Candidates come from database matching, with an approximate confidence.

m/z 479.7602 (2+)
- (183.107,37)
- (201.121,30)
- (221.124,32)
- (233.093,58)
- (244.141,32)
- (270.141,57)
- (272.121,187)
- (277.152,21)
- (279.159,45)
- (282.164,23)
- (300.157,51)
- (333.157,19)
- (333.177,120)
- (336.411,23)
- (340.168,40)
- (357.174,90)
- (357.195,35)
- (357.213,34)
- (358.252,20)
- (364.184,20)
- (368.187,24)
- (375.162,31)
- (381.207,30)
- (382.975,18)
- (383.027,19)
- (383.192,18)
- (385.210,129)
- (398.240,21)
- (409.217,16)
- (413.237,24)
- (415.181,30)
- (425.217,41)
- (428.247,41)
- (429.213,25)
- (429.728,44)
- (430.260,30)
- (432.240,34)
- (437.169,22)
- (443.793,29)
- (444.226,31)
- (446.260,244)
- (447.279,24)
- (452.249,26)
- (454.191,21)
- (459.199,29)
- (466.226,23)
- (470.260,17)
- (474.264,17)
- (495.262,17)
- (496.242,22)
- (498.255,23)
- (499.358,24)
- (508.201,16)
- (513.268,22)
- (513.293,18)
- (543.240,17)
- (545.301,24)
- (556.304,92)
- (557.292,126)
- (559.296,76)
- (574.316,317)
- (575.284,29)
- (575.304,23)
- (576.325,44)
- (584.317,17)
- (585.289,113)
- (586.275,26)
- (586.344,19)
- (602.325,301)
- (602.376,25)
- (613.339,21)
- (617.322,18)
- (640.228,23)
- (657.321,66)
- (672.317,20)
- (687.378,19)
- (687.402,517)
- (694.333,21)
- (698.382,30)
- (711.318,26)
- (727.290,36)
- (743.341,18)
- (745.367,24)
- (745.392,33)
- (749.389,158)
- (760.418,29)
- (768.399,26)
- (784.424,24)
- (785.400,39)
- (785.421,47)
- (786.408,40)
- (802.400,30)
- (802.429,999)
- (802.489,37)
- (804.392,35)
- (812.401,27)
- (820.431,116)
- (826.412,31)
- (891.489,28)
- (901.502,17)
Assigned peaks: 201.121 is y2-NH3 | 272.121 is b3 | 300.157 is internal IDA | 333.177 is y3 | 357.174 is internal DLQ | 357.213 is a4 | 385.210 is b4 | 428.247 is y4-H2O | 446.260 is y4 | 470.260 is internal DLQI | 495.262 is b5-H2O | 496.242 is b5-NH3 | 513.268 is b5 | 556.304 is y5-H2O | 557.292 is y5-NH3 | 574.316 is y5 | 687.402 is y6 | 784.424 is y7-H2O | 785.400 is y7-NH3 | 802.429 is y7 | 812.401 is b8 | 901.502 is y8
Candidate: GVDLQIDAK, 0.99
Molecular formula: C41H71N11O15
Explained intensity: 53%
Backbone bonds with an ion: 7 of 8
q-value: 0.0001
Protein match: TonB-dependent receptor (CCNA_01859, A0A0H3C8C8)
Residues: 533-541
Species: Caulobacter vibrioides
Observed mass: 957.506 Da

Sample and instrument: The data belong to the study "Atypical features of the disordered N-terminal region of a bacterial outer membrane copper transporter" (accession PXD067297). The biological material was derived from Caulobacter vibrioides NA1000. Sample details: strain: NA1000; medium: PYE. Proteins were cut into peptides with trypsin. The data come from timsTOF Pro.